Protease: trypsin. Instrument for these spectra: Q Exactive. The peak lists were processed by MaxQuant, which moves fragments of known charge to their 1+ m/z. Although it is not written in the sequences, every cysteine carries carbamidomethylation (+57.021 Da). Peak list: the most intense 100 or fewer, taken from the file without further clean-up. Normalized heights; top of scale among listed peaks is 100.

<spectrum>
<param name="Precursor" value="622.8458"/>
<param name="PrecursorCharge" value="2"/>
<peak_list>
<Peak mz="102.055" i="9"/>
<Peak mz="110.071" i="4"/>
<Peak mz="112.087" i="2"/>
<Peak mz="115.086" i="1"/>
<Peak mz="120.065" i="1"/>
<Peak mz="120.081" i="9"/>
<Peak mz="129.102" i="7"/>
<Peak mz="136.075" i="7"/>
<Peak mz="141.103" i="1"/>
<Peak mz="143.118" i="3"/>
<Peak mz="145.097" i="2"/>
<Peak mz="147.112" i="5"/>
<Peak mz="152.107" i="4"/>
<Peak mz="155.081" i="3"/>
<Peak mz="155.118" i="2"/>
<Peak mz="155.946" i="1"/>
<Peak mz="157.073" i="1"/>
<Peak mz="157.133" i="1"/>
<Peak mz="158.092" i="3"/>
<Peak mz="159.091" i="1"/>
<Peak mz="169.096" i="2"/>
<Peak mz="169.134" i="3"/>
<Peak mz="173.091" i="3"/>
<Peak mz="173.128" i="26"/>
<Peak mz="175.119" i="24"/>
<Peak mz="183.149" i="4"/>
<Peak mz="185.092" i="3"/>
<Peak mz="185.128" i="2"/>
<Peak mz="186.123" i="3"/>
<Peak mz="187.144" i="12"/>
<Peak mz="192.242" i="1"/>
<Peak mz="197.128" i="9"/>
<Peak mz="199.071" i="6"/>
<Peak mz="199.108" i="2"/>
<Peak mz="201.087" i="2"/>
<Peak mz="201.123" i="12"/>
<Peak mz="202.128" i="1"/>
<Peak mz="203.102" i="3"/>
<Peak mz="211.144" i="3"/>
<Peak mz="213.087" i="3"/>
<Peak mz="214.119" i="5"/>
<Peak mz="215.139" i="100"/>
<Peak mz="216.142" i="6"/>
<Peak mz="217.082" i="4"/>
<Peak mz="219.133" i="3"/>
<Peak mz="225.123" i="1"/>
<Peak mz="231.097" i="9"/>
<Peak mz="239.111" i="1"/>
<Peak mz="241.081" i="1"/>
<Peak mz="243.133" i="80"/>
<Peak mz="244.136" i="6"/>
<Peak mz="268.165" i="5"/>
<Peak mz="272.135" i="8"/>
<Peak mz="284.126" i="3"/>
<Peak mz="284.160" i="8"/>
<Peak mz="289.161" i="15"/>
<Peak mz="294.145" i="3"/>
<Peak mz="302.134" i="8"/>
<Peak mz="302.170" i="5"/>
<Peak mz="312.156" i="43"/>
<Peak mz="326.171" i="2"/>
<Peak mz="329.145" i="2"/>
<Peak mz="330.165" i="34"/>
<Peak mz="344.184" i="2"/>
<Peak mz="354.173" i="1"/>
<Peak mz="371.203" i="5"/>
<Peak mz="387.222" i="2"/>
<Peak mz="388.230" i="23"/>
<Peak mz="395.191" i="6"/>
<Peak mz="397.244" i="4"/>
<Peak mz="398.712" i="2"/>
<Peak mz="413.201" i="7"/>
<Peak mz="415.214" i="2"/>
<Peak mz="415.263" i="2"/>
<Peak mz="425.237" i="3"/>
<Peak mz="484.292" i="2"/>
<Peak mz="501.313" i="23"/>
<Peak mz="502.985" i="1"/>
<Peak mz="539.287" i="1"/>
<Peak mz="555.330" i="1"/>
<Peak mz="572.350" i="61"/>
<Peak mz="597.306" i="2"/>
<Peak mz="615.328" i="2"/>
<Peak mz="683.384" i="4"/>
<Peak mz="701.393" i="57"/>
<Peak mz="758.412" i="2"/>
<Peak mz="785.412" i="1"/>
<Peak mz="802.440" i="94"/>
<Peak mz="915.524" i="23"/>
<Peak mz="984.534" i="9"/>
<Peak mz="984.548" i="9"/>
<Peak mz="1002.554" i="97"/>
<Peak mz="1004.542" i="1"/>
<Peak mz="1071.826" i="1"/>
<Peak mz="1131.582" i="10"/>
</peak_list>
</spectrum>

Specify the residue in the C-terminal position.
R, that is, arginine.

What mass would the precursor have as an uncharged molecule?
Mass (neutral) 1243.677 Da, computed as (m/z − 1.00728) × 2.

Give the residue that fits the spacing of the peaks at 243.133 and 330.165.
Gap: 87.032 | Match: serine (S) | Residue mass: 87.032

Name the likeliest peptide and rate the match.
LESLTEALVNR (almost certain, 99%)

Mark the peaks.
immonium E 102.055
immonium R-NH3 112.087
internal AL-CO 157.133
y1-NH3 158.092
internal EA-CO 173.091
internal SL-CO 173.128
y1 175.119
internal AL 185.128
internal VN-CO 186.123
internal ES-H2O 199.071
internal EA 201.087
internal SL 201.123
internal SL isotope 202.128
internal TE-CO 203.102
internal TE-H2O 213.087
internal VN 214.119
a2 215.139
a2 isotope 216.142
internal ES 217.082
b2-H2O 225.123
internal TE 231.097
b2 243.133
b2 isotope 244.136
y2-NH3 272.135
internal TEA-H2O 284.126
y2 289.161
internal TEA 302.134
a3 302.170
b3-H2O 312.156
b3 330.165
y3-NH3 371.203
y3 388.230
b4-H2O 425.237
y4-NH3 484.292
y4 501.313
y5-NH3 555.330
y5 572.350
y6-H2O 683.384
y6 701.393
y7-NH3 785.412
y7 802.440
y8 915.524
y9-H2O 984.548
y9 1002.554

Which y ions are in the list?
y1, y2, y3, y4, y5, y6, y7, y8 and y9.